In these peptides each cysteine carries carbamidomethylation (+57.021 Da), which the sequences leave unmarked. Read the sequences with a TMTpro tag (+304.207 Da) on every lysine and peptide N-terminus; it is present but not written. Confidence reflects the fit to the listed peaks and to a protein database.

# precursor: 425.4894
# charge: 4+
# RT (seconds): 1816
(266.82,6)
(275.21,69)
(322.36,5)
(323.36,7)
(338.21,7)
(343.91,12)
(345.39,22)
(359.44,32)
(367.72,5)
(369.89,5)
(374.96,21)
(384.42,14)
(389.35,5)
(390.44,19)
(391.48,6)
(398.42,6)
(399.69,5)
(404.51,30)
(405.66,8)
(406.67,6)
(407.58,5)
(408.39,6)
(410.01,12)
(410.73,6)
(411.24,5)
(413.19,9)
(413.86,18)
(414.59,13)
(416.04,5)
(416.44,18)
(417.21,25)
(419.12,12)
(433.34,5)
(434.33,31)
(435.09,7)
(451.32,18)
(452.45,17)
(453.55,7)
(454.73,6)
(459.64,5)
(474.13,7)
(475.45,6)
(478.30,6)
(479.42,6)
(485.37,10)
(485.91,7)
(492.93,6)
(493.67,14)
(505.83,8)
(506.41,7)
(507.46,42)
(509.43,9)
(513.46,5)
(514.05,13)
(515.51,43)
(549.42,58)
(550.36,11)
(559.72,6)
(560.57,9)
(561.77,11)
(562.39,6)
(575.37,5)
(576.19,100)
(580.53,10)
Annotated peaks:
| m/z | ion |
|---|---|
| 576.19 | b7^2 |
| 275.21 | y4^2 |
| 549.42 | y4 |
| 507.46 | b6^2 |
| 434.33 | b1 |
| 345.39 | b3^2 |
| 343.91 | y5^2 |
| 550.36 | y4+i |
| 505.83 | y8^2 |
| 338.21 | y2 |
Potential peptides:
* EVRPQVHPNYR, 0.98
Modifications: only the fixed ones
Elemental formula: C69[13C]7H120N22[15N]2O20
Error: -0.1 ppm
Bonds covered: 5 of 10
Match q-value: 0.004
Source protein: V-type proton ATPase subunit G 2 (Atp6v1g2, Q9WTT4)
Position in protein: 105-115
Taxon: Mus musculus
Measured neutral mass: 1697.928 Da
Cleavage: one end was not made by the enzyme
Stretches of unproven order: V2-R3, P4-V6, P8-N9, Y10-R11

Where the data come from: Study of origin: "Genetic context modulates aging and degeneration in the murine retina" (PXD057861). Sample origin: Mus musculus. Experimental condition: material: retina; mixed conditions: nine mouse strains at 4, 12 and 18 months, both sexes, plus pooled carrier channel. The peptides come from proteins digested with trypsin. Fragmentation: CID; instrument: Orbitrap Eclipse. MS2 resolution: low (0.5 m/z tolerance).